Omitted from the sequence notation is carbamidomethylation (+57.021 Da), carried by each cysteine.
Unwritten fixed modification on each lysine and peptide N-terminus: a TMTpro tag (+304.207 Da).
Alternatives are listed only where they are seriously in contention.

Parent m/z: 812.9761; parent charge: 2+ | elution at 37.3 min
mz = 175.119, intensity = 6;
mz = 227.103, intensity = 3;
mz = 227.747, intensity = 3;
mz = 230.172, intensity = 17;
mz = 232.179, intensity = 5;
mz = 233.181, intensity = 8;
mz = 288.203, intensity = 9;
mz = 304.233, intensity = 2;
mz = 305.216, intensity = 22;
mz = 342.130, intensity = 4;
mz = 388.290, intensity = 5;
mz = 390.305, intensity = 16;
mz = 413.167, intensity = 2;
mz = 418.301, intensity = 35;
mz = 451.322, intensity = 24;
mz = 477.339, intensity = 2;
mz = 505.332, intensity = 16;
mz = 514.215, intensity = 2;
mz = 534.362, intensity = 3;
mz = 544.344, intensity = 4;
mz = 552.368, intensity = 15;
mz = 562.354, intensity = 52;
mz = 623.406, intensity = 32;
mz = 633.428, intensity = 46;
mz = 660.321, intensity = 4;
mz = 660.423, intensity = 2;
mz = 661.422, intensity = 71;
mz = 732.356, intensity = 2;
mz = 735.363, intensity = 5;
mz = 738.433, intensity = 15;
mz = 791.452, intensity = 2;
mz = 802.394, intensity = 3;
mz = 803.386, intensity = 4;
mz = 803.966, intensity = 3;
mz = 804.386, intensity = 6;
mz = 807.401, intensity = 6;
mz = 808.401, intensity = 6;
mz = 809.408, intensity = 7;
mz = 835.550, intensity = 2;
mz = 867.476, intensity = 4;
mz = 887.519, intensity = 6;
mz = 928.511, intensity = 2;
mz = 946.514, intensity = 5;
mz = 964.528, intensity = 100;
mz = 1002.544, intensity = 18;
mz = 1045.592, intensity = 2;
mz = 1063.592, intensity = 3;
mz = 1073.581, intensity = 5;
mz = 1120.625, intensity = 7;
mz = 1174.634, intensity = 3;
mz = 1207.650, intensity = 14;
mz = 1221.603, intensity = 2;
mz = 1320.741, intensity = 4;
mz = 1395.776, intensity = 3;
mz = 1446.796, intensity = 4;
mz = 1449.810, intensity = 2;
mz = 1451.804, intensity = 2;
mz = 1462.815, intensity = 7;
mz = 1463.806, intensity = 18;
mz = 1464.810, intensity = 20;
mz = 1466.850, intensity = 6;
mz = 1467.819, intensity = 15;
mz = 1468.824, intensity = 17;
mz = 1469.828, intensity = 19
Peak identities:
- 451.322: y1 +K
- 552.368: y2 +T
- 623.406: y3 +A
- 738.433: y4 +D
- 867.476: y5 +E
- 964.528: y6 +P
- 1063.592: y7 +V
- 1120.625: y8 +G
- 1207.650: y9 +S
- 418.301: b1 +L
- 505.332: b2 +S
- 562.354: b3 +G
- 661.422: b4 +V
- 887.519: b6 +PE
- 1002.544: b7 +D
- 1073.581: b8 +A
- 1174.634: b9 +T
- 946.514: y6-H2O
- 1045.592: y7-H2O
- 544.344: b3-H2O
- 390.305: a1
- 477.339: a2
- 534.362: a3
- 633.428: a4
- 803.966: parent-H2O²⁺
- 227.103: internal-PE
- 342.130: internal-PED
- 413.167: internal-PEDA
- 514.215: internal-PEDAT
- 305.216: cleaved tag
Top hit: LSGVPEDATK
Posterior probability: 0.99
Runners-up: nothing close
Modifications: only the fixed ones
Mass error: +2.9 ppm
Bonds covered: 9 of 9
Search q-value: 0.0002
Species: Homo sapiens
Stretches of unproven order: none

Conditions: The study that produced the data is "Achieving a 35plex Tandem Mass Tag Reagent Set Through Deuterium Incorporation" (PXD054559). Taxon: Homo sapiens. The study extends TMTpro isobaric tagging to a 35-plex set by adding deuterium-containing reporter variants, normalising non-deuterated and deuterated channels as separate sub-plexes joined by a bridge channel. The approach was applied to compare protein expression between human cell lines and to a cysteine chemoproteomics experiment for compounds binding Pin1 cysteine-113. The sample: material: cells. The digestion used trypsin. Fragmentation was done with HCD.